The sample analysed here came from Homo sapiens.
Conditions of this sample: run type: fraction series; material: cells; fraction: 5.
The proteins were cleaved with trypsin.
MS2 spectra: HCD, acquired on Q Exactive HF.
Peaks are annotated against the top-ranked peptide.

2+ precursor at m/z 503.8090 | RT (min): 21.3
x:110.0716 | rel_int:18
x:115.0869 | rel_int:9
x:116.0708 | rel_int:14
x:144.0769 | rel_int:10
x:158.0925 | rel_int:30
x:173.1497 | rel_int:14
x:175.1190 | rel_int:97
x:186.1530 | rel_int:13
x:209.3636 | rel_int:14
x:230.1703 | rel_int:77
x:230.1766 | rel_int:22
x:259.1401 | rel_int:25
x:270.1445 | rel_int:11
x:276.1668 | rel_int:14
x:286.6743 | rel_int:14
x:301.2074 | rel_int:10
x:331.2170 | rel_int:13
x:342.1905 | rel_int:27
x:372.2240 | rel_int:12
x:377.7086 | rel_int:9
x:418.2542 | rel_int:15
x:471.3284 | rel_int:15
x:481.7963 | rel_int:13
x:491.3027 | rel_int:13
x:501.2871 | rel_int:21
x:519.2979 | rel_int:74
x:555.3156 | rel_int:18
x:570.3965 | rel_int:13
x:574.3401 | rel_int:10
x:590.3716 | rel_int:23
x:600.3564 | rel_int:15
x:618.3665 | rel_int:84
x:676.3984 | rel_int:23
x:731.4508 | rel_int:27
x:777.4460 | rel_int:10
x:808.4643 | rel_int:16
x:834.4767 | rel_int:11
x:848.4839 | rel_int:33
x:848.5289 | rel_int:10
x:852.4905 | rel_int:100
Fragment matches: 175.1190: y_1 +R; 276.1668: y_2 +T; 676.3984: y_6; 331.2170: b_1 +(tmt)-T; 418.2542: b_2 +S; 519.2979: b_3 +T; 618.3665: b_4 +V; 731.4508: b_5 +L; 158.0925: y_1-NH3; 259.1401: y_2-NH3; 372.2240: y_3-NH3; 286.6743: y_5-NH3++; 501.2871: b_3-H2O; 600.3564: b_4-H2O; 491.3027: a_3; 590.3716: a_4; 230.1703: whole tag
What it could be:
* (tmt)-TSTVLTR: 0.99
Modified residues: a TMT 6/10/11-plex tag on the N-terminus | Chemical formula: C40[13C]4H80N11[15N]O14 | Precursor mass error: +1.3 ppm | Backbone bonds with an ion: 6 of 6 | Species: Homo sapiens | Residues the ladder does not order: none